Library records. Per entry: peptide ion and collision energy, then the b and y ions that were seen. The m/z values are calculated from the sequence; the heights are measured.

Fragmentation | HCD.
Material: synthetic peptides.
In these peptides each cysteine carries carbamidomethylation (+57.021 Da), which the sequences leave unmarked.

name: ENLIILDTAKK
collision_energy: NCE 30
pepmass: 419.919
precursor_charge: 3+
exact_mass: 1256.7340
ions:
- [147.113, 180, "y1"]
- [224.150, 50, "y4++"]
- [244.093, 190, "b2"]
- [275.208, 180, "y2"]
- [281.663, 60, "y5++"]
- [338.205, 240, "y6++"]
- [346.245, 110, "y3"]
- [357.177, 230, "b3"]
- [394.747, 340, "y7++"]
- [447.293, 370, "y4"]
- [451.289, 140, "y8++"]
- [470.261, 110, "b4"]
- [507.832, 10, "y9++"]
- [562.320, 970, "y5"]
- [583.345, 10, "b5"]
- [675.404, 1000, "y6"]
- [788.488, 410, "y7"]
- [901.572, 50, "y8"]

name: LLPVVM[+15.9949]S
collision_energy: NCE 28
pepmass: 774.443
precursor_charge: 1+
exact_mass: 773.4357
ions:
- [227.175, 10, "b2"]
- [253.085, 40, "y2"]
- [324.228, 30, "b3"]
- [352.154, 130, "y3"]
- [423.297, 70, "b4"]
- [522.365, 130, "b5"]
- [548.275, 1000, "y5"]
- [661.359, 20, "y6"]
- [669.400, 110, "b6"]

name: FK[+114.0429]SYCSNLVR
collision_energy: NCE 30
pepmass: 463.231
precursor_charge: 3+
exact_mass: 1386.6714
ions:
- [175.119, 370, "y1"]
- [194.139, 20, "y3++"]
- [239.126, 10, "b3++"]
- [274.187, 470, "y2"]
- [320.658, 40, "b4++"]
- [374.692, 50, "y6++"]
- [387.271, 570, "y3"]
- [390.214, 180, "b2"]
- [400.673, 10, "b5++"]
- [477.246, 190, "b3"]
- [501.314, 580, "y4"]
- [588.346, 1000, "y5"]
- [620.809, 10, "y9++"]
- [640.309, 250, "b4"]
- [748.377, 190, "y6"]
- [800.340, 60, "b5"]
- [911.440, 20, "y7"]
- [998.472, 30, "y8"]
- [1001.415, 30, "b7"]

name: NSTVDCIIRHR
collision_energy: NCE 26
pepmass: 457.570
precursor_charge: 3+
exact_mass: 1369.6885
ions:
- [175.119, 90, "y1"]
- [202.082, 130, "b2"]
- [312.178, 20, "y2"]
- [347.727, 20, "y5++"]
- [427.743, 250, "y6++"]
- [485.256, 660, "y7++"]
- [534.790, 850, "y8++"]
- [585.314, 1000, "y9++"]
- [628.830, 400, "y10++"]

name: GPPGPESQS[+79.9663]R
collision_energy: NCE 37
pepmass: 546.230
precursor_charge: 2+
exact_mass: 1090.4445
ions:
- [155.081, 1000, "b2"]
- [175.119, 120, "y1"]
- [252.134, 110, "b3"]
- [309.156, 170, "b4"]
- [783.303, 120, "y6"]
- [937.378, 610, "y8"]

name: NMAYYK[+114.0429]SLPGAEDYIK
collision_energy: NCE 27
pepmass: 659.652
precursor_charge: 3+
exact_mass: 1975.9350
ions:
- [147.113, 60, "y1"]
- [246.091, 250, "b2"]
- [260.197, 20, "y2"]
- [317.128, 190, "b3"]
- [423.260, 40, "y3"]
- [446.724, 550, "y8++"]
- [480.191, 70, "b4"]
- [503.266, 20, "y9++"]
- [538.287, 40, "y4"]
- [643.254, 50, "b5"]
- [667.330, 40, "y5"]
- [667.851, 60, "y11++"]
- [738.367, 50, "y6"]
- [749.383, 90, "y12++"]
- [795.388, 160, "y7"]
- [830.914, 40, "y13++"]
- [866.433, 90, "y14++"]
- [885.392, 20, "b6"]
- [892.441, 1000, "y8"]
- [972.424, 40, "b7"]
- [1005.525, 60, "y9"]
- [1085.508, 40, "b8"]
- [1092.557, 140, "y10"]
- [1334.695, 20, "y11"]

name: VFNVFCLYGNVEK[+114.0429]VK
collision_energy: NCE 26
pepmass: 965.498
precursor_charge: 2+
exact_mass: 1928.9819
ions:
- [246.181, 150, "y2"]
- [247.144, 150, "b2"]
- [361.187, 700, "b3"]
- [460.255, 430, "b4"]
- [488.319, 120, "y3"]
- [607.324, 190, "b5"]
- [617.362, 170, "y4"]
- [716.430, 70, "y5"]
- [735.874, 120, "y11++"]
- [767.354, 140, "b6"]
- [785.408, 70, "y12++"]
- [830.473, 170, "y6"]
- [842.430, 400, "y13++"]
- [880.439, 180, "b7"]
- [887.495, 930, "y7"]
- [915.964, 100, "y14++"]
- [1043.502, 140, "b8"]
- [1050.558, 970, "y8"]
- [1100.523, 60, "b9"]
- [1163.642, 460, "y9"]
- [1313.635, 80, "b11"]
- [1323.673, 1000, "y10"]
- [1470.741, 950, "y11"]
- [1569.809, 90, "y12"]
- [1684.815, 80, "b13"]

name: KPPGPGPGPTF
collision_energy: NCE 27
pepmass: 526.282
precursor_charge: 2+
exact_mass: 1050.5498
ions:
- [166.086, 620, "y1"]
- [226.155, 660, "b2"]
- [267.134, 60, "y2"]
- [316.182, 20, "b7++"]
- [323.208, 50, "b3"]
- [344.692, 130, "b8++"]
- [364.187, 310, "y3"]
- [380.229, 200, "b4"]
- [393.219, 220, "b9++"]
- [443.743, 520, "b10++"]
- [477.282, 20, "b5"]
- [518.261, 290, "y5"]
- [534.303, 290, "b6"]
- [575.282, 60, "y6"]
- [631.356, 80, "b7"]
- [672.335, 240, "y7"]
- [688.378, 880, "b8"]
- [729.357, 230, "y8"]
- [785.430, 20, "b9"]
- [826.409, 1000, "y9"]
- [886.478, 850, "b10"]
- [923.462, 250, "y10"]

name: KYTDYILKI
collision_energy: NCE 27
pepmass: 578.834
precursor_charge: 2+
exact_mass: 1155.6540
ions:
- [132.102, 83, "y1"]
- [260.197, 625, "y2"]
- [292.166, 104, "b2"]
- [373.281, 188, "y3"]
- [393.213, 21, "b3"]
- [486.365, 42, "y4"]
- [508.240, 146, "b4"]
- [513.287, 42, "b8++"]
- [649.428, 125, "y5"]
- [671.304, 146, "b5"]
- [764.455, 62, "y6"]
- [784.388, 542, "b6"]
- [865.503, 375, "y7"]
- [897.472, 1000, "b7"]
- [1025.567, 83, "b8"]
- [1028.566, 417, "y8"]

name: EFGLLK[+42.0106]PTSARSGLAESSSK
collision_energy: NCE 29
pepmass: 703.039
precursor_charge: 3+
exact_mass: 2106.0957
ions:
- [147.113, 40, "y1"]
- [234.145, 30, "y2"]
- [277.118, 30, "b2"]
- [321.177, 20, "y3"]
- [334.140, 70, "b3"]
- [408.209, 40, "y4"]
- [447.224, 30, "b4"]
- [590.302, 20, "y12++"]
- [640.826, 30, "y13++"]
- [689.352, 1000, "y14++"]
- [730.413, 20, "b6"]
- [774.405, 500, "y15++"]
- [830.947, 340, "y16++"]
- [887.489, 40, "y17++"]
- [916.000, 250, "y18++"]
- [1377.697, 70, "y14"]

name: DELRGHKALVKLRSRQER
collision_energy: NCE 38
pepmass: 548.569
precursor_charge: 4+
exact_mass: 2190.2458
ions:
- [175.119, 615, "y1"]
- [245.077, 179, "b2"]
- [304.162, 51, "y2"]
- [354.675, 51, "b6++"]
- [391.239, 26, "y9+++"]
- [418.722, 923, "b7++"]
- [428.933, 103, "y10+++"]
- [432.220, 77, "y3"]
- [452.613, 179, "y11+++"]
- [454.241, 615, "b8++"]
- [472.773, 77, "y7++"]
- [495.311, 333, "y12+++"]
- [510.783, 179, "b9++"]
- [514.262, 103, "b4"]
- [536.820, 256, "y8++"]
- [540.997, 51, "y13+++"]
- [560.004, 103, "y14+++"]
- [560.317, 128, "b10++"]
- [571.283, 103, "b5"]
- [586.355, 461, "y9++"]
- [587.352, 103, "b15+++"]
- [588.321, 26, "y4"]
- [612.038, 51, "y15+++"]
- [642.897, 564, "y10++"]
- [649.733, 154, "y16+++"]
- [673.052, 205, "b17+++"]
- [675.353, 26, "y5"]
- [678.415, 1000, "y11++"]
- [708.342, 615, "b6"]
- [742.463, 154, "y12++"]
- [836.437, 51, "b7"]
- [907.474, 26, "b8"]

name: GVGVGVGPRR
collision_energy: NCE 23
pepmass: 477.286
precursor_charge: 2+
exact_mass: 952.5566
ions:
- [157.097, 150, "b2"]
- [175.119, 990, "y1"]
- [214.119, 370, "b3"]
- [313.187, 350, "b4"]
- [321.196, 240, "y6++"]
- [370.208, 170, "b5"]
- [370.730, 280, "y7++"]
- [399.241, 940, "y8++"]
- [428.273, 190, "y3"]
- [448.775, 100, "y9++"]
- [469.277, 1000, "b6"]
- [485.294, 590, "y4"]
- [584.363, 180, "y5"]
- [641.384, 780, "y6"]
- [779.452, 710, "b9"]
- [797.474, 820, "y8"]

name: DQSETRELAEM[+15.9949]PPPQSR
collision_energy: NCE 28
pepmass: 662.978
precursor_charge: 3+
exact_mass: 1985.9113
ions:
- [175.119, 21, "y1"]
- [244.093, 177, "b2"]
- [292.661, 83, "y5++"]
- [331.125, 31, "b3"]
- [341.188, 479, "y6++"]
- [414.705, 104, "y7++"]
- [423.683, 21, "b7++"]
- [479.227, 10, "y8++"]
- [480.225, 31, "b8++"]
- [487.262, 83, "y4"]
- [515.744, 52, "b9++"]
- [580.265, 125, "b10++"]
- [584.315, 229, "y5"]
- [653.783, 73, "b11++"]
- [681.368, 1000, "y6"]
- [713.859, 21, "y12++"]
- [717.316, 21, "b6"]
- [764.383, 62, "y13++"]
- [828.403, 83, "y7"]
- [828.904, 73, "y14++"]
- [846.359, 42, "b7"]
- [872.420, 385, "y15++"]
- [957.446, 31, "y8"]
- [959.443, 125, "b8"]
- [1028.483, 10, "y9"]
- [1030.480, 156, "b9"]
- [1159.523, 167, "b10"]
- [1306.558, 125, "b11"]